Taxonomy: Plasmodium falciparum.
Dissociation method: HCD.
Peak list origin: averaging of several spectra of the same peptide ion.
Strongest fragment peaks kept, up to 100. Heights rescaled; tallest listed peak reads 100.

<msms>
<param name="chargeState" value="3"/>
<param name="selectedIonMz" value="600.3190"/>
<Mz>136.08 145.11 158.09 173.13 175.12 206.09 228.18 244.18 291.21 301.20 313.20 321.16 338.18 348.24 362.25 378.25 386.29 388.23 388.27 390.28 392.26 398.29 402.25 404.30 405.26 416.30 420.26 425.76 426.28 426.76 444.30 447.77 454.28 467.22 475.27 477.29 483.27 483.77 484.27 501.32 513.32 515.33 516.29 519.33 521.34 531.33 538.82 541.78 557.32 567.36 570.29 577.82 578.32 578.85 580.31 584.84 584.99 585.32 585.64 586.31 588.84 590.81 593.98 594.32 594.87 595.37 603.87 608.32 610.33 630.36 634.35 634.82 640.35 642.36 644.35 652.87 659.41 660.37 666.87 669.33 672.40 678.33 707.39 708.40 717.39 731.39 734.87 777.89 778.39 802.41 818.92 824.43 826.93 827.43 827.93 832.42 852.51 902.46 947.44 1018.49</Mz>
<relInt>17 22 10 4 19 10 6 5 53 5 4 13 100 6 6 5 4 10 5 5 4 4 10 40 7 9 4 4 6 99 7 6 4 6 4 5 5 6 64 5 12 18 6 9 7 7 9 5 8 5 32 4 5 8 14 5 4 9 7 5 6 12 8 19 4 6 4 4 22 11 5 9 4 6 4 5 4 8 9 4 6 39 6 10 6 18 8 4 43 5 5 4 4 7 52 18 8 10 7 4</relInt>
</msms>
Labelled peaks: 136.08 [Imm-Y], 145.11 [tag ion], 158.09 [y1-NH3], 175.12 [y1], 244.18 [b1], 313.20 [b2-H2O], 321.16 [y2-NH3], 338.18 [y2], 386.29 [K[iTRAQ4plex]I internal], 388.23 [DK[iTRAQ4plex] internal], 416.30 [a3], 426.28 [b3-H2O], 426.76 [y5++], 444.30 [b3], 467.22 [y3], 475.27 [y6-H2O++], 484.27 [y6++], 501.32 [DK[iTRAQ4plex]I internal], 513.32 [b4-H2O], 515.33 [K[iTRAQ4plex]IE internal], 531.33 [b4], 541.78 [y7++], 570.29 [y8++], 580.31 [y4], 594.32 [precursor-H2O+++], 610.33 [b9++], 630.36 [DK[iTRAQ4plex]IE internal], 634.82 [y9++], 642.36 [b5-H2O], 660.37 [b5], 666.87 [b10++], 669.33 [y10-H2O++], 678.33 [y10++], 717.39 [b6], 731.39 [b11++], 734.87 [y11++], 778.39 [y12++], 832.42 [b7], 852.51 [y5], 947.44 [b8]
Shortlist: {"[iTRAQ4plex]-VSISEGDDK[iTRAQ4plex]IEYR": 0.99}
Calculated monoisotopic mass: 1797.9352 Da
Matched intensity: 60%
Stretches of unproven order: none